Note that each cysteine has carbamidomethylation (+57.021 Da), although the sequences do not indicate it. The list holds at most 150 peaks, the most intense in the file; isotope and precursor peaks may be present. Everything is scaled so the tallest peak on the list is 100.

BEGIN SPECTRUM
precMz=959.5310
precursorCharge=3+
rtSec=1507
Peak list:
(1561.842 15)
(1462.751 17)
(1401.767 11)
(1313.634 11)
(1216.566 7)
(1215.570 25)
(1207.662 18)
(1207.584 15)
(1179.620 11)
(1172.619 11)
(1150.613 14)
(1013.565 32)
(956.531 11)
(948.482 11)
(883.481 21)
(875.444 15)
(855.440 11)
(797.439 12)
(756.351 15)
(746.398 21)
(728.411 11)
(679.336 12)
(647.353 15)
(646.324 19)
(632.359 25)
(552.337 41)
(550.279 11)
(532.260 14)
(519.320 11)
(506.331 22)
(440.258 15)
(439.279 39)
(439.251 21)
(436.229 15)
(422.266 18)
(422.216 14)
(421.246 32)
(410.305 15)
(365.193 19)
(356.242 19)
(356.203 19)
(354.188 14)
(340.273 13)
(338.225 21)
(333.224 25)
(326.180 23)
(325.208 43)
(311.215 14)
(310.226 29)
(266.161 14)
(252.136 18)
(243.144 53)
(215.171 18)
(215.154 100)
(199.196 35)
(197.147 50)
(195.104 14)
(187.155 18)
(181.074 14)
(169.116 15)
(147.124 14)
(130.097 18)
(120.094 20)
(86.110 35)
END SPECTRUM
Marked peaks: y3 333.224; b3 356.203; y6-NH3++ 365.193; y7-H2O++ 421.246; b4-H2O 439.251; b5-H2O 552.337; y5 632.359; y6-H2O 728.411; y6 746.398; b16-NH3++ 855.440; y8 956.531; y9 1013.565; y10 1150.613; b22++ 1179.620; y11 1207.662; y13 1401.767
Likeliest peptide: ELLTIIIQNPLNIGHGHGPLNLWSVK
Chance of being right: 90%
Monoisotopic mass: 2875.6072 Da
Precursor error: -12.5 ppm

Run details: Proteolysis: trypsin.